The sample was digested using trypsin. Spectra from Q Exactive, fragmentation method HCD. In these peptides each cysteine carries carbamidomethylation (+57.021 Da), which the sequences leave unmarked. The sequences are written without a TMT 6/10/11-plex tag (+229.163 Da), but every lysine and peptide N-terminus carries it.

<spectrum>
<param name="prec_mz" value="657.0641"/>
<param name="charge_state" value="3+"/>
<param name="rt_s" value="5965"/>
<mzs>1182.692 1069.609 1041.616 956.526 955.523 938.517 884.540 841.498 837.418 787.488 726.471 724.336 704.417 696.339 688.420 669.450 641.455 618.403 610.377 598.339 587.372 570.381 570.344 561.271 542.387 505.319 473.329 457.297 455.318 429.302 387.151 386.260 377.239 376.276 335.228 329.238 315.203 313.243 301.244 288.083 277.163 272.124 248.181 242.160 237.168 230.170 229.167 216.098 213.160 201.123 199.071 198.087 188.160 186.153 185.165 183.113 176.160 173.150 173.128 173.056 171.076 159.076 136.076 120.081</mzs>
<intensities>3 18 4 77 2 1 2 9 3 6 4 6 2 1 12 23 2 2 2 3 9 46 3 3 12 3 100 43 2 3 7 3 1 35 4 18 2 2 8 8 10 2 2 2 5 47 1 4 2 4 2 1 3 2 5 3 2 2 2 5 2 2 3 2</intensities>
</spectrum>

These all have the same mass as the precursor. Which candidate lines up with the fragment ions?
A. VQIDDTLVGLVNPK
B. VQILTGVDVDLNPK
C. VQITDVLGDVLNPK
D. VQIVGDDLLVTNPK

Candidate D. Count of matched b and y ions: 7 for A, 7 for B, 7 for C and 15 for D.

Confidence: confident
Peaks accounted for:
376.28 y1 +K
473.33 y2 +P
237.17 y2^2
587.37 y3 +N
688.42 y4 +T
787.49 y5 +V
329.24 b1 +V
457.30 b2 +Q
570.38 b3 +I
669.45 b4 +V
726.47 b5 +G
841.50 b6 +D
956.53 b7 +D
1069.61 b8 +L
1182.69 b9 +L
455.32 y2-H2O
570.34 y3-NH3
938.52 b7-H2O
301.24 a1
429.30 a2
542.39 a3
641.46 a4
1041.62 a8
173.06 internal-GD
173.13 internal-VT-CO
183.11 internal-VT-H2O
185.17 internal-IV-CO
198.09 internal-TN-H2O
201.12 internal-VT
213.16 internal-IV
216.10 internal-TN
272.12 internal-VGD
288.08 internal-GDD
387.15 internal-VGDD
230.17 tag ion